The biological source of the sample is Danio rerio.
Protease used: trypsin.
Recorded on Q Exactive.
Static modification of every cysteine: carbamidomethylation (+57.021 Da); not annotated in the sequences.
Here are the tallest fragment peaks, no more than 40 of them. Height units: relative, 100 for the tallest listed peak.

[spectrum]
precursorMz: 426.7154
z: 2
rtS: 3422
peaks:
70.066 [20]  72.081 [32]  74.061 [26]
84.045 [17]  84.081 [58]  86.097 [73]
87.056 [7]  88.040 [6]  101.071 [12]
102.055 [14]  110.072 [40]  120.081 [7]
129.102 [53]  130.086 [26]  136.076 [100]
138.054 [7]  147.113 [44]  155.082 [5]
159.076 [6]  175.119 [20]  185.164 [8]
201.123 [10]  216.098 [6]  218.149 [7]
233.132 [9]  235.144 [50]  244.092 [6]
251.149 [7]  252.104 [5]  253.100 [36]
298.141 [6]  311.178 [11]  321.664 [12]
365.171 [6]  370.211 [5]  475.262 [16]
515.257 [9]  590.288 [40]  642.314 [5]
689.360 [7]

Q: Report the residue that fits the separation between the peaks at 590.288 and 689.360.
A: Gap of 99.072 observed, consistent with residue mass 99.068 for valine (V).

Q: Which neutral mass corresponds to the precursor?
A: Multiplying (m/z − 1.00728) by 2 gives a neutral mass of 851.416 Da.

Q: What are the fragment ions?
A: 72.081 [imm(V)]; 74.061 [imm(T)]; 84.045 [imm(Q-NH3)]; 88.040 [imm(D)]; 101.071 [imm(Q)]; 136.076 [imm(Y)]; 175.119 [y1]; 235.144 [a2]; 475.262 [y4]; 590.288 [y5]; 689.360 [y6]

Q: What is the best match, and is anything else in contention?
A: YVDTQAR
Confidence: near certain
Could also be: none found

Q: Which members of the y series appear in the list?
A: y1, y4, y5 and y6.

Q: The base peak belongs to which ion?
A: The ion imm(Y) accounts for m/z 136.076: the immonium ion of tyrosine.